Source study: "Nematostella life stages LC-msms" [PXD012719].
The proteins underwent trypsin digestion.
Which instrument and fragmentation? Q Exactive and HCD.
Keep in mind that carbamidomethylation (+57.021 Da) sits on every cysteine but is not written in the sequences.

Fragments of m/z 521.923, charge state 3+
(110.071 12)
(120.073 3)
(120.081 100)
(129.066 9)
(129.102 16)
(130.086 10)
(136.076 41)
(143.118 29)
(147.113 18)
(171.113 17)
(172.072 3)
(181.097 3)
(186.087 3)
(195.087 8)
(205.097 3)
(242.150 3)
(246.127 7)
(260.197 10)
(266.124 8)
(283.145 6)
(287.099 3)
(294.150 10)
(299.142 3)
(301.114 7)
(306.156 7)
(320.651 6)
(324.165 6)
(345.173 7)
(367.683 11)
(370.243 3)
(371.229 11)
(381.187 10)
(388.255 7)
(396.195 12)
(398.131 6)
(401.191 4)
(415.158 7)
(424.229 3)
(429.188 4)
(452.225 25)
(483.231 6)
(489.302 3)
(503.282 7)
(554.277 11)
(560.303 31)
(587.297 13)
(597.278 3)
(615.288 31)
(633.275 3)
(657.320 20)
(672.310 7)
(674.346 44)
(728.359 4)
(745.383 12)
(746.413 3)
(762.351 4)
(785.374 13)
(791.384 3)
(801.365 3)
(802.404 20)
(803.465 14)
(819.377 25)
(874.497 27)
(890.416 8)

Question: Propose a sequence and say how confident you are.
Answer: SVHGAYFGANGDQLK - almost certain

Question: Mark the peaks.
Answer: imm F 120.081, y6 674.346, imm Y 136.076, b6 615.288, y5 560.303, b8 819.377, b5 452.225, y8 802.404, y6-NH3 657.320, y1 147.113, y1-H2O 129.102, y8-NH3 785.374, a6 587.297, y7 745.383, imm H 110.071, y3-NH3 371.229, y1-NH3 130.086, y2 260.197, b4 381.187, int. GA 129.066, int. HGA 266.124, int. HG 195.087, b9 890.416, y4 503.282, int. GDQ 301.114, int. NGDQ 415.158, b3-H2O 306.156, y3 388.255, b3 324.165, int. HGAY 429.188, b7 762.351, b8-H2O²⁺ 401.191, y7-NH3 728.359, int. AN 186.087, a5 424.229, int. NG 172.072, int. NGD 287.099, int. FG 205.097, y3-H2O 370.243, b6-H2O 597.278, b6-H2O²⁺ 299.142, a8 791.384, b8-H2O 801.365
Probable co-eluting peptide: AVAGGSILQTK (2+, m/z 522.81): b2 171.113, b3 242.150, y4 489.302, y8 803.465, y9 874.497